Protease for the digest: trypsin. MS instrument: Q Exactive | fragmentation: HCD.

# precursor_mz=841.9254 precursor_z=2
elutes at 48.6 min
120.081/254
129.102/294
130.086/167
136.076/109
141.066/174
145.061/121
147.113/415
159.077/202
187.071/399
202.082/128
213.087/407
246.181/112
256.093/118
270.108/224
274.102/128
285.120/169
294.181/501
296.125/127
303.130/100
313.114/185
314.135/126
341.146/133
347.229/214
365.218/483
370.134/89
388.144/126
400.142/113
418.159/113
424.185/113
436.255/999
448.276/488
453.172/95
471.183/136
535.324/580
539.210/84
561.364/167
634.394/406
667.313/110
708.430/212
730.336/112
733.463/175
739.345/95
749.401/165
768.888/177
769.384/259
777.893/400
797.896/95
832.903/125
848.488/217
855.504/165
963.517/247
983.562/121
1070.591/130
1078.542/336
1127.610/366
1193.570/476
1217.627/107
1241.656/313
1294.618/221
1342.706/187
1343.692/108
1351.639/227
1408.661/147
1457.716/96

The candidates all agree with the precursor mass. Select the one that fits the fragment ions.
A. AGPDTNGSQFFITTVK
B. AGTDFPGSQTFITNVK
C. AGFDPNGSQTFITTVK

Final answer: A, AGPDTNGSQFFITTVK.

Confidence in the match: firm, 99%
Fragment annotation:
mz,ion
147.113,y1
246.181,y2
347.229,y3
448.276,y4
561.364,y5
708.430,y6
855.504,y7
983.562,y8
1070.591,y9
1127.610,y10
1241.656,y11
1342.706,y12
1457.716,y13
777.893,y14++
341.146,b4
129.102,y1-H2O
130.086,y1-NH3
768.888,y14-H2O++
769.384,y14-NH3++
797.896,y15-NH3++
424.185,b5-H2O
539.210,b6-NH3
270.108,int. GPD
296.125,int. PDT-H2O
314.135,int. PDT
388.144,int. DTNG
120.081,immonium F